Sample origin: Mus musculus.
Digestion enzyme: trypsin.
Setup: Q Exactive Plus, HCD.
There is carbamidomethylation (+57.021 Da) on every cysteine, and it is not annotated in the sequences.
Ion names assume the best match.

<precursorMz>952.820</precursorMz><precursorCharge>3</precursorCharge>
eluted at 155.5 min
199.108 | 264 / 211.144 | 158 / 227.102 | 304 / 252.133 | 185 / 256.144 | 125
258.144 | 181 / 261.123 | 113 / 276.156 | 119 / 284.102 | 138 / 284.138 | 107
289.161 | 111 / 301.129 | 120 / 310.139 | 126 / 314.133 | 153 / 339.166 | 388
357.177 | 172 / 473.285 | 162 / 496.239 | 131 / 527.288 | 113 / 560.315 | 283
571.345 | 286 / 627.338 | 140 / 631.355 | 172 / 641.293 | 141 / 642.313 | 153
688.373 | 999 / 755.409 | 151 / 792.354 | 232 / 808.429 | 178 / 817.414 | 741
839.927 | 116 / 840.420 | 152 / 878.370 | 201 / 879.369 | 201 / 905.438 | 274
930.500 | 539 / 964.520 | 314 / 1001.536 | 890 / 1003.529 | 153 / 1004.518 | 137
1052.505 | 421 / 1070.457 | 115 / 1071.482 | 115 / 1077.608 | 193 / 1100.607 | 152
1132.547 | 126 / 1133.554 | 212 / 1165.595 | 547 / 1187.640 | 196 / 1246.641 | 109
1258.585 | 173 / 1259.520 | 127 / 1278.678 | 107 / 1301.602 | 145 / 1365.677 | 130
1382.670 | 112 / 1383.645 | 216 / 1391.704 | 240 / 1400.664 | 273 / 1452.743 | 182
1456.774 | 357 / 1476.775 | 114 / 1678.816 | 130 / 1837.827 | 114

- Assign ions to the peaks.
  289.161 y2; 473.285 y4; 560.315 y5; 631.355 y6; 688.373 y7; 817.414 y8; 930.500 y9; 1001.536 y10; 1100.607 y11; 1187.640 y12; 1456.774 y15; 755.409 b6; 1301.602 b11; 1400.664 b12; 1382.670 b12-H2O; 1383.645 b12-NH3; 258.144 internal ASV; 357.177 internal PTAS

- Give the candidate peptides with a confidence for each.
  LDLWNLNSDTEVPTASVAIEGASALNR
Assignment confidence: 0.99
Close rivals: none found

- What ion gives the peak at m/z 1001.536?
  At m/z 1001.536: y10, corresponding to the last 10 residues (AIEGASALNR), charge 1+.

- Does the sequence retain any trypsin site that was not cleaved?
  Missed cleavages: none.